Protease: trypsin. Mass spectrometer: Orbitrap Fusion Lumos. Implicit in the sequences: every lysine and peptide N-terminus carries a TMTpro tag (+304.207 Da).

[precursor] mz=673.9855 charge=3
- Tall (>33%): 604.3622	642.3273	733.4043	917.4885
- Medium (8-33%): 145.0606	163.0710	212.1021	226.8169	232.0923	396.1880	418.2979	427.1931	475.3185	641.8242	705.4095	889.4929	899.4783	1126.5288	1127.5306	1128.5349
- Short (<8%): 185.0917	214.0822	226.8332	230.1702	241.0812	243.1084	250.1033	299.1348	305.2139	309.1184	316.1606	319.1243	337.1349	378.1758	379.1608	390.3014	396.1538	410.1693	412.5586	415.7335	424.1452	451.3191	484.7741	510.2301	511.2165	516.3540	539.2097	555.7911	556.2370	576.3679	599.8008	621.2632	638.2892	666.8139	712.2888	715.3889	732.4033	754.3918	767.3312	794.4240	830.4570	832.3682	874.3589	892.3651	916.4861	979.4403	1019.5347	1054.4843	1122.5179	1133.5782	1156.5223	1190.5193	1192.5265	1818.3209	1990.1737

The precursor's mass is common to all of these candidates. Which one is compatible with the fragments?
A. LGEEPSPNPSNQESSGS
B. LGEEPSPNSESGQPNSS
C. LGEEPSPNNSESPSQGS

A. Matches (b and y ions) = 10 for A, 7 for B and 8 for C.

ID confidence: high, 99%
Assignments: 145.06 y2-H2O; 163.07 y2; 185.09 PS internal; 212.10 PN internal; 232.09 y3-H2O; 243.11 NQ internal; 250.10 y3; 299.13 SPN internal; 305.21 intact tag; 319.12 y4-H2O; 337.13 y4; 390.30 a1; 396.19 PSPN internal; 418.30 b1; 427.19 PSNQ internal; 475.32 b2; 510.23 PNPSN internal; 556.24 PSNQE internal; 576.37 a3; 604.36 b3; 638.29 PNPSNQ internal; 705.41 a4; 715.39 b4-H2O; 733.40 b4; 830.46 b5; 874.36 y9-H2O; 889.49 a6; 892.37 y9; 899.48 b6-H2O; 917.49 b6